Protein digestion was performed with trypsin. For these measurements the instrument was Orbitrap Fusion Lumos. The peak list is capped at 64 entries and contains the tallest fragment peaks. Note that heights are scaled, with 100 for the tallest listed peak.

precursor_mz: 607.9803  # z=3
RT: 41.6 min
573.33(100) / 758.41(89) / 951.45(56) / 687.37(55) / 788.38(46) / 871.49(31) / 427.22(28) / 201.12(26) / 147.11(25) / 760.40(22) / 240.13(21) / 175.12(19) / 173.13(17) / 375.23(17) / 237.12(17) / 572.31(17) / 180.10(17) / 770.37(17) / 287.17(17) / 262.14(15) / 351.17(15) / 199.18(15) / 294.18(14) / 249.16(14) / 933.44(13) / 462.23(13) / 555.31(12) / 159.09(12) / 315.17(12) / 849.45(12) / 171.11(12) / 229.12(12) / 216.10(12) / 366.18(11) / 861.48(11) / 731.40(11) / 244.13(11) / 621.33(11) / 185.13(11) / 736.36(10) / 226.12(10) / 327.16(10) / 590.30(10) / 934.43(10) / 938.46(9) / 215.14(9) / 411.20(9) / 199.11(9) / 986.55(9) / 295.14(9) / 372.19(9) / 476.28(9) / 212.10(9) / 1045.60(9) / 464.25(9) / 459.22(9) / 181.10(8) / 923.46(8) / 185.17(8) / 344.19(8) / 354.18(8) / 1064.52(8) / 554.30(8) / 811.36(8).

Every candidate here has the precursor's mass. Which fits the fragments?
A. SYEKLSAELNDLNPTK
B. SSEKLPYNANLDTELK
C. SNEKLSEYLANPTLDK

Result: C, SNEKLSEYLANPTLDK.

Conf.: secure, 99%
Peak labels:
mz,ion
147.11,y1
262.14,y2
375.23,y3
476.28,y4
573.33,y5
287.17,y5^2
687.37,y6
758.41,y7
871.49,y8
459.22,b4
572.31,b5
788.38,b7
951.45,b8
244.13,y2-H2O
554.30,b5-H2O
770.37,b7-H2O
933.44,b8-H2O
934.43,b8-NH3
923.46,a8
171.11,int PT-CO
173.13,int LS-CO
181.10,int PT-H2O
185.13,int LA
199.11,int PT
201.12,int LS
212.10,int NP
215.14,int TL
229.12,int LD
427.22,int PTLD